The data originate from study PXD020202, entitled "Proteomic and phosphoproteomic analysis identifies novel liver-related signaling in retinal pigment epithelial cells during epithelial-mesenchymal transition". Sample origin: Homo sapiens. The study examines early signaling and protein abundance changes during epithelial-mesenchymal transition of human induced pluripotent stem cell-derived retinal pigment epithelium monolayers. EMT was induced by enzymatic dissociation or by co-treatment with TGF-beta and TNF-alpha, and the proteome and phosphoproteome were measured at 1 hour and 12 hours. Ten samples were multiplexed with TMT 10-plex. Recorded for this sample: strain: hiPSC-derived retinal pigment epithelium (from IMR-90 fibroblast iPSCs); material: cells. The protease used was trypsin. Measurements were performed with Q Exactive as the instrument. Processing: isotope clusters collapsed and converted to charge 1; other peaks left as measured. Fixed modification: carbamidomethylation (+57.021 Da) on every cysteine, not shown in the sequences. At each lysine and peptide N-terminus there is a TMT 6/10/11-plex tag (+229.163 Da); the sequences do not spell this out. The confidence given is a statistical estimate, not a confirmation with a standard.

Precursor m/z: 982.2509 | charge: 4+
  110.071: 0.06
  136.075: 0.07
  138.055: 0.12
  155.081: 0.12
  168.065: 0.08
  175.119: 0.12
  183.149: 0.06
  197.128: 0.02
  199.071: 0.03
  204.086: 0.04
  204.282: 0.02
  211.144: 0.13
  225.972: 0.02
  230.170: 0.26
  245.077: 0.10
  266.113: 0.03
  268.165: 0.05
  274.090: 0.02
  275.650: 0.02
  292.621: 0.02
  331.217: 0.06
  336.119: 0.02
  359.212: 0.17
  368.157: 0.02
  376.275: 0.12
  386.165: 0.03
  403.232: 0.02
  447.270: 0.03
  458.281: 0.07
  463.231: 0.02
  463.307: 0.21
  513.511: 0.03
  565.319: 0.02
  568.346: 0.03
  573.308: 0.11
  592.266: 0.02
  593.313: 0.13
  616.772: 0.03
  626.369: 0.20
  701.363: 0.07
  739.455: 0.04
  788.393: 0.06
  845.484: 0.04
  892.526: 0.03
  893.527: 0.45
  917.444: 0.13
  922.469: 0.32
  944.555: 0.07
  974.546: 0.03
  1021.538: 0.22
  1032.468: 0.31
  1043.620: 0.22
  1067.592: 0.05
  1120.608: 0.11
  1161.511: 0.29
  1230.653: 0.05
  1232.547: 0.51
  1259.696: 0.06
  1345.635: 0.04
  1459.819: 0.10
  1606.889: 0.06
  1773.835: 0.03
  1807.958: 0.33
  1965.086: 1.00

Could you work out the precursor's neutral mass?
3924.974 Da, i.e. (m/z − 1.00728) × 4.

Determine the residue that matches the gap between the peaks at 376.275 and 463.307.
Spacing 87.032 -> serine (S), residue mass 87.032.

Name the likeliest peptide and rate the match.
LDDQSEDEALELEGPLITPGSGSIYSSPGLYSK
Confidence in the match: firm, 99%

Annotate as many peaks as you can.
376.275 (y1), 463.307 (y2), 626.369 (y3), 739.455 (y4), 893.527 (y6), 447.270 (y6(2+)), 1067.592 (y8), 1230.653 (y9), 458.281 (b2), 573.308 (b3), 701.363 (b4), 788.393 (b5), 917.444 (b6), 1032.468 (b7), 1161.511 (b8), 1232.547 (b9), 1345.635 (b10), 1773.835 (b14), 268.165 (internal-GPL), 386.165 (internal-PGSGS), 136.075 (imm(Y)), 230.170 (intact tag)

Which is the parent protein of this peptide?
Fermitin family homolog 2 (FERMT2, Q96AC1), residues 155 to 187.

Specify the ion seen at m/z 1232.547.
m/z 1232.547, ion b9, the first 9 residues (LDDQSEDEA), charge 1+.

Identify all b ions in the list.
b2, b3, b4, b5, b6, b7, b8, b9, b10 and b14.